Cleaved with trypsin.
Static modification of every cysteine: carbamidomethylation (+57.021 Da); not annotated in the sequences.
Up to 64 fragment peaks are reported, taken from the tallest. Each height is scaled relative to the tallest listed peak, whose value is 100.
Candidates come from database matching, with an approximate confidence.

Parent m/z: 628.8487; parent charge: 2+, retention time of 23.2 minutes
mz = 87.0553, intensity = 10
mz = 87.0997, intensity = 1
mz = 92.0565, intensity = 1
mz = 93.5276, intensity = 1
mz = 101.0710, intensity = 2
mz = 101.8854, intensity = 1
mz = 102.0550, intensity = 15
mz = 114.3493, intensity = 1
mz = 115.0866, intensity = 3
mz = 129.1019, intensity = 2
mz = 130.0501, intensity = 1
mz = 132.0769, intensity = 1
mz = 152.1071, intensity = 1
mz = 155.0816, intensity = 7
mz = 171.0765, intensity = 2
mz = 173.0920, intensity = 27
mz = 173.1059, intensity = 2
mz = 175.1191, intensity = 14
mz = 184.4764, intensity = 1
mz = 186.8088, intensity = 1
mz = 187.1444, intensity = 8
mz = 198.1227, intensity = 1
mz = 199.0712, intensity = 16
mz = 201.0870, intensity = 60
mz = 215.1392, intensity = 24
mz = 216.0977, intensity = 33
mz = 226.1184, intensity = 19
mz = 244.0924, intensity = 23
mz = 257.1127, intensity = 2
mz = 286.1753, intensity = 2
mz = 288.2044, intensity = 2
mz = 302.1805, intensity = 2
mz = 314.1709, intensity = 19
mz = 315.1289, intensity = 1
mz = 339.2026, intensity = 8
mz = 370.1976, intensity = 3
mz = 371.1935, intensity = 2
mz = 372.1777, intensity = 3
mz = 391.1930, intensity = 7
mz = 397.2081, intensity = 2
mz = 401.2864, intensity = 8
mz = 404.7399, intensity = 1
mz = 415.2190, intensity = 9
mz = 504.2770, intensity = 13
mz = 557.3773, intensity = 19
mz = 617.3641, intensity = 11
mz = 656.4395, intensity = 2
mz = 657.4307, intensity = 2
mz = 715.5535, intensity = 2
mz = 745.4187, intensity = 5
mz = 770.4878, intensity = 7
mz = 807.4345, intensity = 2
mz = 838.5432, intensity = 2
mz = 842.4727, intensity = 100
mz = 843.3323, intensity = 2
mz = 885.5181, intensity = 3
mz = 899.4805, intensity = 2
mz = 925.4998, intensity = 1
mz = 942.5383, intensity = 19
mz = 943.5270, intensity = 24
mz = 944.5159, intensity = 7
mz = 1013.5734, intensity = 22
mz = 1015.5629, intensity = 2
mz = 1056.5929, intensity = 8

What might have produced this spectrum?
AELTPQIISER, probability 99%

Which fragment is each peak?
101.0710 [immonium Q] | 102.0550 [immonium E] | 173.0920 [a2] | 175.1191 [y1] | 187.1444 [int LT-CO] | 198.1227 [int PQ-CO] | 201.0870 [b2] | 215.1392 [int LT] | 226.1184 [int PQ] | 286.1753 [a3] | 314.1709 [b3] | 339.2026 [int PQI] | 391.1930 [y3] | 397.2081 [b4-H2O] | 415.2190 [b4] | 504.2770 [y4] | 617.3641 [y5] | 745.4187 [y6] | 842.4727 [y7] | 943.5270 [y8]

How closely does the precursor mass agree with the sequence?
Since the calculated m/z is 628.8459, the error works out to +4.5 ppm.

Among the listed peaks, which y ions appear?
y1, y3, y4, y5, y6, y7 and y8.

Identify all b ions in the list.
b2, b3 and b4.